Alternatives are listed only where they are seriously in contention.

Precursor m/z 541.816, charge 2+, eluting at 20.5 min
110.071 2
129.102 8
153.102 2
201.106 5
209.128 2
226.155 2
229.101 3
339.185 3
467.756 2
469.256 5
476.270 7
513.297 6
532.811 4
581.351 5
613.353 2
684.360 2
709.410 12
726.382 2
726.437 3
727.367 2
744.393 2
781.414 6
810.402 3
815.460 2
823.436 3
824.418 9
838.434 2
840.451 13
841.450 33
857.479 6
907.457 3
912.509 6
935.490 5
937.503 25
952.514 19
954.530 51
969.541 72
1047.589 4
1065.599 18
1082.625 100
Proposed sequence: KPMGAPRGRL
ID confidence: 90%
Explained intensity: 52% | Bond coverage: 4 of 9 | Residues whose order the peaks leave open: G4-R9
Peak annotations: 726.437 is y7 | 857.479 is y8 | 954.530 is y9 | 226.155 is b2 | 476.270 is b9 2+ | 581.351 is y5-NH3 | 709.410 is y7-NH3 | 840.451 is y8-NH3 | 937.503 is y9-NH3 | 469.256 is y9-NH3 2+ | 209.128 is b2-NH3 | 339.185 is b3-H2O | 467.756 is b9-NH3 2+ | 532.811 is p-H2O 2+ | 1082.625 is p

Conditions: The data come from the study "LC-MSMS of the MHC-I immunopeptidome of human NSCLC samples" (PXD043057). The sample was prepared from Homo sapiens. Conditions of this sample: material: lung tumor tissue; clinical group: non-small cell lung carcinoma; extract: MHC class I immunoprecipitation (W6/32), eluted peptides. The spectra come from peptides that were not subjected to protease digestion. Data acquired on orbitrap.